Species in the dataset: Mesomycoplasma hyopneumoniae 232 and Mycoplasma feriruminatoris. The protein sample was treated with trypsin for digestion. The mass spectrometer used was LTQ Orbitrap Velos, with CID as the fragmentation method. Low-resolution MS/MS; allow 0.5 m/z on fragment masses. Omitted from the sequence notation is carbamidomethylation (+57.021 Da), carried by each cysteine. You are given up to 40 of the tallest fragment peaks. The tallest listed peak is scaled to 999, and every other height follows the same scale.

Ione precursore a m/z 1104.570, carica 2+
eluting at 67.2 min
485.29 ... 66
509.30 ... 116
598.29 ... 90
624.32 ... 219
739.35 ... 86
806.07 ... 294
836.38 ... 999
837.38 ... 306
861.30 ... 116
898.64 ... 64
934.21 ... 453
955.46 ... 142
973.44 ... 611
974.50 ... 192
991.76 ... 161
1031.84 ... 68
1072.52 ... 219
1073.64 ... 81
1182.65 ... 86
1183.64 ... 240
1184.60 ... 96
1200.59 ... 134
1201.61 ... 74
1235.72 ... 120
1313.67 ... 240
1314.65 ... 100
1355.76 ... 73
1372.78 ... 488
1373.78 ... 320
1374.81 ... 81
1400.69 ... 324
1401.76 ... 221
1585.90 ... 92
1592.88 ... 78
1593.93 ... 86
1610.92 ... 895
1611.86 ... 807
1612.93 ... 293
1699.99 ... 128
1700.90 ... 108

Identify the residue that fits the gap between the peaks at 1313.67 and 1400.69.
With a residue mass of 87.03, serine (S) matches the gap of 87.02.

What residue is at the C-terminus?
The residue is lysine (K).

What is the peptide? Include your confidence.
IIDAGQPLSLQVHPDDQYAK
Reliability: 0.99

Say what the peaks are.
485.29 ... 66 unknown
509.30 ... 116 y4
598.29 ... 90 b6
624.32 ... 219 y5
739.35 ... 86 y6
806.07 ... 294 y14(2+)
836.38 ... 999 y7
837.38 ... 306 y7 iso1
861.30 ... 116 unknown
898.64 ... 64 y16(2+)
934.21 ... 453 y17(2+)
955.46 ... 142 y8-H2O
973.44 ... 611 y8
974.50 ... 192 y8 iso1
991.76 ... 161 y18(2+)
1031.84 ... 68 b19(2+)
1072.52 ... 219 y9
1073.64 ... 81 y9 iso1
1182.65 ... 86 y10-H2O
1183.64 ... 240 y10-NH3
1184.60 ... 96 y10-NH3 iso1
1200.59 ... 134 y10
1201.61 ... 74 y10 iso1
1235.72 ... 120 b12
1313.67 ... 240 y11
1314.65 ... 100 y11 iso1
1355.76 ... 73 b13-NH3
1372.78 ... 488 b13
1373.78 ... 320 b13 iso1
1374.81 ... 81 unknown
1400.69 ... 324 y12
1401.76 ... 221 y12 iso1
1585.90 ... 92 unknown
1592.88 ... 78 y14-H2O
1593.93 ... 86 unknown
1610.92 ... 895 y14
1611.86 ... 807 y14 iso1
1612.93 ... 293 unknown
1699.99 ... 128 b16
1700.90 ... 108 b16 iso1

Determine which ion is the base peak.
m/z 836.38 = y7; the last 7 residues (PDDQYAK), charge 1+.

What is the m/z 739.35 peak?
At m/z 739.35: y6, corresponding to the last 6 residues (DDQYAK), charge 1+.